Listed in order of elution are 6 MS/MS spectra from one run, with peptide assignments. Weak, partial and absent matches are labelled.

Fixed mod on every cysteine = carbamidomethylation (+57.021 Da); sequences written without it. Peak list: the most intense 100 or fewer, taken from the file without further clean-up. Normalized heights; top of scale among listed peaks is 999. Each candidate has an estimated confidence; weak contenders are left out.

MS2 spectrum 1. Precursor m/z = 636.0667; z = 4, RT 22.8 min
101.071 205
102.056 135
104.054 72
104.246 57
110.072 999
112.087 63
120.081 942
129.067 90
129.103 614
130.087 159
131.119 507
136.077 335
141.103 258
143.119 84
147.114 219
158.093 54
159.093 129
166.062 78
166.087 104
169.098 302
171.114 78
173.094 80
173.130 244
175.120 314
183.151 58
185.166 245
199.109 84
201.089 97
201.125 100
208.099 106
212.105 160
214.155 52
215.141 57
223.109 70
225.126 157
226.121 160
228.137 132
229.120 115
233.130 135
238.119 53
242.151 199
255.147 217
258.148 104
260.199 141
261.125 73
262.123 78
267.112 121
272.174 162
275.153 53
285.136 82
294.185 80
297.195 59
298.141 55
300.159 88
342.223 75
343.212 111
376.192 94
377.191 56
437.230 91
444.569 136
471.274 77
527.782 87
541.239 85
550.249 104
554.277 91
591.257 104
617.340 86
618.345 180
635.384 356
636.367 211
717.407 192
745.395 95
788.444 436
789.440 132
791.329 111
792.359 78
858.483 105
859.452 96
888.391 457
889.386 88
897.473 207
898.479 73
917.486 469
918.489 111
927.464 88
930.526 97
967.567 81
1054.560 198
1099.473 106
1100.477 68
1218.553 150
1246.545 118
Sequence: IQPAEGDRFDPNFHEAVFQAPR
Probability: 90%
Chemical formula: C114H165N33O34
Precursor error: +7.1 ppm
Assignments:
175.120  y1
272.174  y2
343.212  y3
471.274  y4
618.345  y5
717.407  y6
788.444  y7
917.486  y8
1054.560  y9
527.782  y9^2
242.151  b2
158.093  y1-NH3
255.147  y2-NH3
225.126  b2-NH3
214.155  a2
298.141  internal PAE
300.159  internal EAV
101.071  imm(Q)
102.056  imm(E)
110.072  imm(H)
112.087  imm(R-NH3)
120.081  imm(F)
918.489  y8 iso1

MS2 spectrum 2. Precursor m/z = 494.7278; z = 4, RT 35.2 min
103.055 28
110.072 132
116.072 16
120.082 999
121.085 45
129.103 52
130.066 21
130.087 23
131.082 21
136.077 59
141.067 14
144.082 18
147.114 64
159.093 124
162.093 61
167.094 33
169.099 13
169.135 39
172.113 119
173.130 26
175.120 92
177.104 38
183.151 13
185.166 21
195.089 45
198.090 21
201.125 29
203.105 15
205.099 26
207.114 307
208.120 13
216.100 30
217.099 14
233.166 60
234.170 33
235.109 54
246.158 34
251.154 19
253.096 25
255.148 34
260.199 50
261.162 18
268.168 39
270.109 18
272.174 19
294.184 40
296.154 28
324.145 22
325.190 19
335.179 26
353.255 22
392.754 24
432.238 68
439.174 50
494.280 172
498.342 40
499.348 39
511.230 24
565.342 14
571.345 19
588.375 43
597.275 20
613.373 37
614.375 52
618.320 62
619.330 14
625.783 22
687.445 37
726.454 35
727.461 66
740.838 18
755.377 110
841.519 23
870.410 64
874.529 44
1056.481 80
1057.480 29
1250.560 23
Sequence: FSFGGTEGHWDHWWAR
Probability: 99%
Chemical formula: C94H114N26O23
Precursor error: +13.7 ppm
Organism: Clonorchis sinensis
Assignments:
175.120  y1
246.158  y2
432.238  y3
618.320  y4
755.377  y5
870.410  y6
1056.481  y7
1250.560  y9
625.783  y9^2
740.838  y11^2
235.109  b2
597.275  b6
217.099  b2-H2O
207.114  a2
167.094  internal GH-CO
177.104  internal FG-CO
195.089  internal GH
198.090  internal GGT-H2O
205.099  internal FG
216.100  internal GGT
253.096  internal DH
296.154  internal HW-CO
324.145  internal HW
439.174  internal HWD
110.072  imm(H)
120.082  imm(F)
159.093  imm(W)
121.085  imm(F) iso1
208.120  a2 iso1
1057.480  y7 iso1

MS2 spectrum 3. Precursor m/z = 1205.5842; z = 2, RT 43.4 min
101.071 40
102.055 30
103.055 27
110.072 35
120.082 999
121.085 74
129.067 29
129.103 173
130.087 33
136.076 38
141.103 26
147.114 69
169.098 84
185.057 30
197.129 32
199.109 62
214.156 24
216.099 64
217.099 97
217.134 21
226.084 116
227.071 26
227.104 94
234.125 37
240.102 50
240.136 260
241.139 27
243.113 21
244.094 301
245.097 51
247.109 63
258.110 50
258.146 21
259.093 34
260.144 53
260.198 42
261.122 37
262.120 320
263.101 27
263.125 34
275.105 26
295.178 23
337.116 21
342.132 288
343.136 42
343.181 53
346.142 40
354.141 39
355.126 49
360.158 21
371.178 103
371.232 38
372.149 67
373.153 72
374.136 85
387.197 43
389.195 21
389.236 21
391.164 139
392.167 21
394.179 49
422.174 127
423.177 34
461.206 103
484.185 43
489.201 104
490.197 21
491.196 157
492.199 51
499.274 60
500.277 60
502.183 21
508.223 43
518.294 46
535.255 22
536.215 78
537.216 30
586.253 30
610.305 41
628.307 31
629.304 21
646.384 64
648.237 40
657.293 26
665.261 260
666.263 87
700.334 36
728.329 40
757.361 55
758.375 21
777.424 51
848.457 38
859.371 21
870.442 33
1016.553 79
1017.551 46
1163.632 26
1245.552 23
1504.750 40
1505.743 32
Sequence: [-17.0265]-QYFNEQLPEDFPAAMKEELK
Probability: 99%
Chemical formula: C110H160N24O35S
Precursor error: +14.1 ppm
Assignments:
147.114  y1
260.198  y2
646.384  y5
777.424  y6
848.457  y7
1016.553  y9
1163.632  y10
1504.750  y13
275.105  b2
422.174  b3
536.215  b4
665.261  b5
129.103  y1-H2O
130.087  y1-NH3
371.232  y3-H2O
500.277  y4-H2O
648.237  b5-NH3
247.109  a2
394.179  a3
508.223  a4
240.136  internal PAA
342.132  internal PED
360.158  internal DFP
371.178  internal PAAM
373.153  internal FNE-H2O
391.164  internal FNE
489.201  internal PEDF
499.274  internal PAAMK
586.253  internal PEDFP
657.293  internal PEDFPA
101.071  imm(Q)
102.055  imm(E)
120.082  imm(F)
136.076  imm(Y)
121.085  imm(F) iso1
241.139  internal PAA iso1
343.136  internal PED iso1
392.167  internal FNE iso1
423.177  b3 iso1
537.216  b4 iso1
666.263  b5 iso1
1017.551  y9 iso1
1505.743  y13 iso1

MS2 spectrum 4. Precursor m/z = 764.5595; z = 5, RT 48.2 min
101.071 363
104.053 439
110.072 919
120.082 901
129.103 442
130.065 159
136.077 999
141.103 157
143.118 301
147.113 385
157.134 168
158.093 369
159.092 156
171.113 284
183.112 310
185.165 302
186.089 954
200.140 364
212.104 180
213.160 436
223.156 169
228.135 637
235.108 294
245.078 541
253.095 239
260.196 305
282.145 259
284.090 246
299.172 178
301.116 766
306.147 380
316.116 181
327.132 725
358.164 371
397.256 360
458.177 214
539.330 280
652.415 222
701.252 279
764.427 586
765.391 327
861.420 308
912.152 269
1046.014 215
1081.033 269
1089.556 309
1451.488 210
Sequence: NADMPNDMQDEAVQVAAYAVDHFDM[+15.9949]EKDIAAHLK
Probability: 50%
Next best: NADMPNDM[+15.9949]QDEAVQVAAYAVDHFDMEKDIAAHLK (5%); other (45%)
Positional isomers that this scan does not fully resolve.
Assignments (top candidate):
147.113  y1
260.196  y2
397.256  y3
539.330  y5
652.415  y6
1081.033  y19^2
186.089  b2
301.116  b3
129.103  y1-H2O
284.090  b3-NH3
158.093  a2
143.118  internal AV-CO
171.113  internal AV
200.140  internal VQ-CO
212.104  internal PN
228.135  internal VQ
235.108  internal AY
245.078  internal DE
253.095  internal DH
299.172  internal AVQ
306.147  internal AAY
316.116  internal DEA
327.132  internal PND
101.071  imm(Q)
104.053  imm(M)
110.072  imm(H)
120.082  imm(F)
136.077  imm(Y)

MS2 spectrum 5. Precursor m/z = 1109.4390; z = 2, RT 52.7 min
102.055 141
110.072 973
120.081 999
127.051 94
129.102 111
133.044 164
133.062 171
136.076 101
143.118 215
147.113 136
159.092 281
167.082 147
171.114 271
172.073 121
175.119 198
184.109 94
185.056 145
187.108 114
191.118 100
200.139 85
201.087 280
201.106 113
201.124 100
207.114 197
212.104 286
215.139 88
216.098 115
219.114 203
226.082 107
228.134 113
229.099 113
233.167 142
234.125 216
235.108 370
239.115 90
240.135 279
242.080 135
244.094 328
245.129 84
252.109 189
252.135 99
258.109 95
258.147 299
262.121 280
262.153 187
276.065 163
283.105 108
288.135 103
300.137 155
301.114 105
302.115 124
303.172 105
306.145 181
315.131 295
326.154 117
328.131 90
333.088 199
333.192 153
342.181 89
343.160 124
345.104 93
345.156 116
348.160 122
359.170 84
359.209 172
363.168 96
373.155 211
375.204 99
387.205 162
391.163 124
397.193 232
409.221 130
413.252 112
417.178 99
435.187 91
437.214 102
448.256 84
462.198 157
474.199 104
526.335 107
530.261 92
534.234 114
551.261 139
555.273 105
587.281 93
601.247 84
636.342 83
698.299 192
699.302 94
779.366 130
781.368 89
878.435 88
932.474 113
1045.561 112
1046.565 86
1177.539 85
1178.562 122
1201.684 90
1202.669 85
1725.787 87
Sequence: DCGDGCDGGFPPMAWDFWK
Probability: 90%
Chemical formula: C98H128N24O30S3
Precursor error: +11.0 ppm
Organism: Clonorchis sinensis
Assignments:
147.113  y1
333.192  y2
781.368  y5
1177.539  y9
276.065  b2
333.088  b3
129.102  y1-H2O
120.081  imm(F)
133.044  imm(C(cam))
159.092  imm(W)

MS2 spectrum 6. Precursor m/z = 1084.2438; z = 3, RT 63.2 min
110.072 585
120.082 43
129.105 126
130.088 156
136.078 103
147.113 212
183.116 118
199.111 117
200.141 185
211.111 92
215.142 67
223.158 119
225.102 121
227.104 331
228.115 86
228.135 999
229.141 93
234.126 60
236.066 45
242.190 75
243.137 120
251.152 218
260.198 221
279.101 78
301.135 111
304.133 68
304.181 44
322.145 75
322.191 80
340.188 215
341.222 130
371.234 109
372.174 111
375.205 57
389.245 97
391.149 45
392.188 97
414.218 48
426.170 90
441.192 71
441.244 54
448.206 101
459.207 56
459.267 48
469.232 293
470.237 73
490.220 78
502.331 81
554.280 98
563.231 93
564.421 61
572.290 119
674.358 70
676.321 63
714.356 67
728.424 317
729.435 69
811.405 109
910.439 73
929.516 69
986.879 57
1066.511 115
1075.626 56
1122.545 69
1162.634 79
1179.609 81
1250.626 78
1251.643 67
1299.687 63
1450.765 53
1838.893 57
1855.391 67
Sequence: LNIYDFYHLAVTSSDVIHSFSLPELELK
Probability: 90%
Chemical formula: C152H228N34O45
Precursor error: +15.3 ppm
Assignments:
147.113  y1
260.198  y2
389.245  y3
502.331  y4
728.424  y6
1075.626  y9
1162.634  y10
1299.687  y11
228.135  b2
341.222  b3
1066.511  b8
1179.609  b9
1250.626  b10
1450.765  b12
1838.893  b16
129.105  y1-H2O
130.088  y1-NH3
242.190  y2-H2O
371.234  y3-H2O
211.111  b2-NH3
200.141  a2
215.142  internal EL-CO
223.158  internal HL-CO
225.102  internal HS
227.104  internal PE
243.137  internal EL
251.152  internal HL
279.101  internal YD
322.191  internal HLA
340.188  internal LPE
391.149  internal TSSD
414.218  internal YHL
426.170  internal YDF
469.232  internal PELE
563.231  internal DFYH
110.072  imm(H)
120.082  imm(F)
136.078  imm(Y)
229.141  b2 iso1
470.237  internal PELE iso1

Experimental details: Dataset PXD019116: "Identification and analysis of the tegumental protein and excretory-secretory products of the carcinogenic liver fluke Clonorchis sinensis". Species listed for the study: Rattus norvegicus and Clonorchis sinensis. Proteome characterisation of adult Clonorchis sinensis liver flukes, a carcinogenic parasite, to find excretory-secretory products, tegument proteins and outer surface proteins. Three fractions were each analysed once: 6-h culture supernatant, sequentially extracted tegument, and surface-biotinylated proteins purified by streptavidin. Conditions of this sample: time: adult stage. Peptides were produced with trypsin as the protease. These spectra were measured on LTQ Orbitrap Elite.